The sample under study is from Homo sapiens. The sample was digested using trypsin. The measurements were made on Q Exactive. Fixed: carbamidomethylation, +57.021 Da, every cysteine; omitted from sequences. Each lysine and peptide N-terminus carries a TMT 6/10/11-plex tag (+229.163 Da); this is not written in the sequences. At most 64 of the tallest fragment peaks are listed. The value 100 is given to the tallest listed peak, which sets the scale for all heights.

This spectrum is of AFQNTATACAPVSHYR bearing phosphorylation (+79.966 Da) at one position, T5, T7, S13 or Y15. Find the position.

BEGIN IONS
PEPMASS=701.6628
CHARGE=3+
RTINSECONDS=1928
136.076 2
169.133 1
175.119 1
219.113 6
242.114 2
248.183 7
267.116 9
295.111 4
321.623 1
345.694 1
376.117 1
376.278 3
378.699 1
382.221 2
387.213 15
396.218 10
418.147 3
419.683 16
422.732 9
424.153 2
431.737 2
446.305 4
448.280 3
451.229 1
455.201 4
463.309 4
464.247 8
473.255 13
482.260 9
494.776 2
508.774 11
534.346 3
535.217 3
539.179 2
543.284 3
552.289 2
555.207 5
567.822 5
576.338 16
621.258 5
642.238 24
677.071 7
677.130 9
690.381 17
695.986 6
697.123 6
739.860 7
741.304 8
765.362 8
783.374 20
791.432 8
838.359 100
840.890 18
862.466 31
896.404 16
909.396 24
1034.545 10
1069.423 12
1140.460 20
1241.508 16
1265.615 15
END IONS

Ion evidence (y(2) at 418.147 and y(3) at 555.207) fits Y15, not S13. Ion evidence (y(4) at 642.238, y(6) at 838.359 and y(7) at 909.396) fits Y15, not T7. The site that agrees with y(6) at 838.359, b(6) at 862.466 and y(7) at 909.396 is Y15 and not T5. Y15 bears the modification, and the peptide is AFQNTATACAPVSHY[Phospho]R.

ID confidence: 0.99
Assigned peaks:
immonium Y	136.076
y(1)	175.119
y(4)++	321.623
y(2)	418.147
y(6)++	419.683
b(2)	448.280
y(7)++	455.201
y(8)++	535.217
y(3)	555.207
b(3)	576.338
y(10)++	621.258
y(4)	642.238
b(4)	690.381
prec-NH3+++	695.986
y(5)	741.304
b(5)	791.432
y(6)	838.359
b(6)	862.466
y(7)	909.396
b(8)	1034.545
y(8)	1069.423
y(9)	1140.460
y(10)	1241.508
b(10)	1265.615